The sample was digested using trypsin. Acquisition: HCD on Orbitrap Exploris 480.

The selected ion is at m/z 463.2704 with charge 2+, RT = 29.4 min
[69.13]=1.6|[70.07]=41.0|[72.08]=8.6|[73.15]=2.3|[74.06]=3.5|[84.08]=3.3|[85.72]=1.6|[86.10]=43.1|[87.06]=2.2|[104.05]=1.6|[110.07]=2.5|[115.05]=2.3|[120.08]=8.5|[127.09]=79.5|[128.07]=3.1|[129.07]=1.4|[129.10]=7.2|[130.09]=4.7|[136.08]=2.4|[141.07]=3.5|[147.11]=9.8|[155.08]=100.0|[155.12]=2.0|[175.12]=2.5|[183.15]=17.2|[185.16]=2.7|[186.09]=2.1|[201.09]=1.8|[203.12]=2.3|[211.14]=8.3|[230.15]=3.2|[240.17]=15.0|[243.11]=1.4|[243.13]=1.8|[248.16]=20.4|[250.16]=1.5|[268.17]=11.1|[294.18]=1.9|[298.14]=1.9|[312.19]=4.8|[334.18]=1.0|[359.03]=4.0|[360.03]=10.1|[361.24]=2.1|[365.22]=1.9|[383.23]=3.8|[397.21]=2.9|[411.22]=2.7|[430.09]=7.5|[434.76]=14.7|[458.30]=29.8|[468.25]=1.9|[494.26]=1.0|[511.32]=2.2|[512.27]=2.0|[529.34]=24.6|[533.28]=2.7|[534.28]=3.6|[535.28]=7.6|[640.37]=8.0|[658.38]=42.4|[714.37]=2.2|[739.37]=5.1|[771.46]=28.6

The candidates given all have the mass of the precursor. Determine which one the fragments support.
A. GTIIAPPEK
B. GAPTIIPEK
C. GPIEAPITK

Choice C (GPIEAPITK).

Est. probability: 99%
Fragment assignments:
  70.07 immonium P
  74.06 immonium T
  84.08 immonium K-NH3
  86.10 immonium L/I
  127.09 a2
  129.10 y1-H2O
  130.09 y1-NH3
  147.11 y1
  155.08 b2
  183.15 internal PI-CO
  201.09 internal EA
  211.14 internal PI
  230.15 y2-H2O
  240.17 a3
  243.13 internal IE
  248.16 y2
  250.16 b3-H2O
  268.17 b3
  294.18 internal PIT-H2O
  298.14 internal EAP
  312.19 internal PIT
  361.24 y3
  383.23 internal APIT
  397.21 b4
  411.22 internal PIEA
  434.76 y8++
  458.30 y4
  468.25 b5
  511.32 y5-H2O
  529.34 y5
  640.37 y6-H2O
  658.38 y6
  771.46 y7